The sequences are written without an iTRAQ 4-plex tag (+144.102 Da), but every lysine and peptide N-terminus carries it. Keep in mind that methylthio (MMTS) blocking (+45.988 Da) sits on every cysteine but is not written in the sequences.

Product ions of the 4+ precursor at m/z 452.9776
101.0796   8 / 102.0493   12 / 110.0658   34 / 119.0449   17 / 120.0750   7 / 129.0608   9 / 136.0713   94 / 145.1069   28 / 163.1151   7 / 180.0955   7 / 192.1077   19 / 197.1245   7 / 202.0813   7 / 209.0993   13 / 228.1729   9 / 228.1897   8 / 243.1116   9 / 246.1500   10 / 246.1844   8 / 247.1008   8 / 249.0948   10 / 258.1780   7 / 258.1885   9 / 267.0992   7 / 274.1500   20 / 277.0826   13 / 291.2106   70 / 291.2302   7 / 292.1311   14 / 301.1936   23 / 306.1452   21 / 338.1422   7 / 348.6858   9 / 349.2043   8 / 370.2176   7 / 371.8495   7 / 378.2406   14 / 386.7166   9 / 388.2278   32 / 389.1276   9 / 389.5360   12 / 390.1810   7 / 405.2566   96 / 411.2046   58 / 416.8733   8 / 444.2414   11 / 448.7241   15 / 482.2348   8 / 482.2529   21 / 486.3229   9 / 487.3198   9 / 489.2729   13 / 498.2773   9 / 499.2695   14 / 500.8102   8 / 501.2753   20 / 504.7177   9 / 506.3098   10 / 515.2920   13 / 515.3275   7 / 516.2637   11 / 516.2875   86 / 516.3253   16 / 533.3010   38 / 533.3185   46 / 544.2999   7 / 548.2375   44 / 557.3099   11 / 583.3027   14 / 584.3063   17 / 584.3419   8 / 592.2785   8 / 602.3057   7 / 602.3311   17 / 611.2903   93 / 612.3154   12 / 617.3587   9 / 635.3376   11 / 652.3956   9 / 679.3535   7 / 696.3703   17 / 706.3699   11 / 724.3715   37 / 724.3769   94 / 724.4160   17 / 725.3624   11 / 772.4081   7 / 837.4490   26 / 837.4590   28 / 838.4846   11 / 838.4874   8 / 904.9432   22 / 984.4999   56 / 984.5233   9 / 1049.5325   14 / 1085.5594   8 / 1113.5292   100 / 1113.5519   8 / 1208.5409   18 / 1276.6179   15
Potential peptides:
1) EHAELLM(+15.99)EYQNK (99%)
Mods: oxidation on M7
Formula: C73[13C]6H125N19[15N]2O25S
Monoisotopic mass: 1807.9018 Da
Share of listed intensity explained: 47%
Bond coverage: 11 of 11
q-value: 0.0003
Explained peaks: 274.1500 b1, 277.0826 internal-M(+15.99)E, 291.2106 y1, 292.1311 internal-YQ, 306.1452 b4^2+, 388.2278 y2-17, 405.2566 y2, 411.2046 b2, 448.7241 prec-17^4+, 482.2529 b3, 516.2875 y3-17, 533.3185 y3, 611.2903 b4, 679.3535 y4-17, 696.3703 y4, 706.3699 b5-18, 724.3769 b5, 837.4590 b6, 984.4999 b7, 1049.5325 b8-64, 1085.5594 y7, 1113.5292 b8, 1276.6179 b9

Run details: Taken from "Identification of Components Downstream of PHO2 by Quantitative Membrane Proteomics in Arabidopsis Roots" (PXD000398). Organism: Arabidopsis thaliana. Conditions of this sample: material: root; fraction: SCX fraction 48. Digestion: trypsin. The instrument used was TripleTOF 5600.